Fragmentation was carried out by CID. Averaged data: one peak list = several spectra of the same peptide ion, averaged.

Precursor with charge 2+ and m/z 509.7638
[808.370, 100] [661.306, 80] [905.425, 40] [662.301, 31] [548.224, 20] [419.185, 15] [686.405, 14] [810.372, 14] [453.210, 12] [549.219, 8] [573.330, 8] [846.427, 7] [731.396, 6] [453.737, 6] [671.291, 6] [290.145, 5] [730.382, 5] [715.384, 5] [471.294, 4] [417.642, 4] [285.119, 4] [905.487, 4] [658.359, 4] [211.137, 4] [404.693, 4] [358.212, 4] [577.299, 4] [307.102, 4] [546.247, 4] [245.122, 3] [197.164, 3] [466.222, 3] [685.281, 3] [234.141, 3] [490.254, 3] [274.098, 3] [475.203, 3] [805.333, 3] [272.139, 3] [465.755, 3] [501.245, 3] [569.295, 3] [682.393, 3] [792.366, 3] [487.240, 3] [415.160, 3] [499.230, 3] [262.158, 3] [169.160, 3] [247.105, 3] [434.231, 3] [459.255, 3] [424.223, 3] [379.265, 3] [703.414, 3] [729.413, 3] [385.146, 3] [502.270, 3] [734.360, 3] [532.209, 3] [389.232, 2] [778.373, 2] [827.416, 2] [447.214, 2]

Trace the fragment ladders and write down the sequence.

With a charge of 2+, the precursor at m/z 509.7638 amounts to 1017.513 Da as a neutral molecule.

y fragments, read from the C-terminus, starting with one water and one proton (19.018):
y2 290.145: +271.127 = a gap consistent with D + R
y3 419.185: +129.040 = E
y4 548.224: +129.039 = E
y5 661.306: +113.082 = L/I
y6 808.370: +147.064 = F
y7 905.425: +97.055 = P
Delta (MH+ - last y): 113.10 = L/I

In the b series, reading runs from the N-terminus and begins at a proton (1.007):
b2 211.137: +210.130 = a gap consistent with L/I + P
b3 358.212: +147.075 = F
b4 471.294: +113.082 = L/I

So far the sequence reads LPFLEE[271.127 Da], with masses in place of the unread parts. Read L as L or I.

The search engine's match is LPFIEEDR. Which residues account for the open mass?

271.127: DR, 271.128 by calculation
Calculated mass 1017.513 Da; observed 1017.513 Da.

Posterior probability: 0.99
Fragment ions: y6 at 808.37; y5 at 661.31; y7 at 905.43; y5 M+1 at 662.30; y4 at 548.22; y3 at 419.19; y7(2+) at 453.21; y4 M+1 at 549.22; y2 at 290.15; b4 at 471.29; b2 at 211.14; y6(2+) at 404.69; b3 at 358.21; internal-PF at 245.12; y2-H2O at 272.14; precursor-NH3(2+) at 501.25